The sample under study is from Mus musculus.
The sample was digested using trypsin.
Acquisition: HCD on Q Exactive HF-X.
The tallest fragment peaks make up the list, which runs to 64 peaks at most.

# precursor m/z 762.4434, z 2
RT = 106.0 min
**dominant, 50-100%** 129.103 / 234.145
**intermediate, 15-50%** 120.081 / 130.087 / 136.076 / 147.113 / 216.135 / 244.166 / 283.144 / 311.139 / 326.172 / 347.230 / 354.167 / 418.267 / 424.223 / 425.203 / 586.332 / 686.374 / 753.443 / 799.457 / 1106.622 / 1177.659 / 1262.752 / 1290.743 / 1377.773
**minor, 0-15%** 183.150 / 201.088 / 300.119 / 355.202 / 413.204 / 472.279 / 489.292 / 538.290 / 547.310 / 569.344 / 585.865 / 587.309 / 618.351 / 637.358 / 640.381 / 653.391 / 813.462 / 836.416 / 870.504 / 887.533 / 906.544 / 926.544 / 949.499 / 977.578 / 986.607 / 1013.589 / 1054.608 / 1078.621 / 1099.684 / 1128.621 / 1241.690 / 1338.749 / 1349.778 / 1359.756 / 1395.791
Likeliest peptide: [Gln->pyro-Glu]-QLEAIVRIAEALSK (prob. 99%)
Calculated monoisotopic mass: 1522.8719 Da; Mass error: +0.2 ppm; Matched intensity: 63%; Taxon: Mus musculus
Fragment annotation: 129.103 y1-H2O+, 130.087 y1-NH3+, 147.113 y1+, 201.088 internal EA, 216.135 y2-H2O+, 234.145 y2+, 326.172 a3+, 347.230 y3+, 354.167 b3+, 418.267 y4+, 425.203 b4+, 489.292 b9++, 538.290 b5+, 547.310 y5+, 585.865 y11++, 618.351 y6+, 637.358 b6+, 753.443 precursor-H2O++, 870.504 y8-NH3+, 887.533 y8+, 906.544 b8+, 977.578 b9+, 986.607 y9+, 1078.621 a10+, 1099.684 y10+, 1106.622 b10+, 1177.659 b11+, 1262.752 a12+, 1290.743 b12+, 1349.778 a13+, 1359.756 b13-H2O+, 1377.773 b13+